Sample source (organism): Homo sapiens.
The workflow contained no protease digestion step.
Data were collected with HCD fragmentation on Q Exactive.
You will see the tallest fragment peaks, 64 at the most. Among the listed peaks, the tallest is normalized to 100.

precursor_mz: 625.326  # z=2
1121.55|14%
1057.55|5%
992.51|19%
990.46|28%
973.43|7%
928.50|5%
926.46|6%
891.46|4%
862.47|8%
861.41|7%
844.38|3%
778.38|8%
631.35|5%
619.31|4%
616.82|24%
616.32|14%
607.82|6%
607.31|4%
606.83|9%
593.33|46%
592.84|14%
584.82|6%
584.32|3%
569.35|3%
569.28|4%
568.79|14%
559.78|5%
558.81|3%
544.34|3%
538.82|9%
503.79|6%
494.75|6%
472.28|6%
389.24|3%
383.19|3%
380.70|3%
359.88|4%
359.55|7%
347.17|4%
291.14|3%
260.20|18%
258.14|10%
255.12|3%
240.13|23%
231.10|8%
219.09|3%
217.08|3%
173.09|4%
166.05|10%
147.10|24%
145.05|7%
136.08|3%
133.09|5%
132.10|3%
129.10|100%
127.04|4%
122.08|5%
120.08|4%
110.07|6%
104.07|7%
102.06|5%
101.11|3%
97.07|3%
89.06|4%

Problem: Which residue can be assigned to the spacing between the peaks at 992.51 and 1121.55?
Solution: The peaks are 129.04 apart, matching glutamate (E) with residue mass 129.04.

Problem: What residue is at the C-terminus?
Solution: L/I (leucine or isoleucine).

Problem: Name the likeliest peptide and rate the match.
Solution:
1. KETIM[Oxidation]NQEKL | confident

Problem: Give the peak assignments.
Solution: 101.11 is a1, 102.06 is immonium E, 132.10 is y1, 240.13 is b2-H2O, 258.14 is b2, 260.20 is y2, 389.24 is y3, 559.78 is b9²⁺, 593.33 is precursor-CH4SO²⁺, 616.32 is precursor-H2O²⁺, 616.82 is precursor-NH3²⁺, 619.31 is b5, 631.35 is y5, 778.38 is y6, 861.41 is b7, 891.46 is y7, 926.46 is b8-CH4SO, 928.50 is y8-CH4SO, 973.43 is b8-NH3, 990.46 is b8, 992.51 is y8, 1057.55 is y9-CH4SO, 1121.55 is y9

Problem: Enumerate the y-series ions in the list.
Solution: y1, y2, y3, y5, y6, y7, y8 and y9.

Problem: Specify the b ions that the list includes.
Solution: b2, b5, b7, b8 and b9.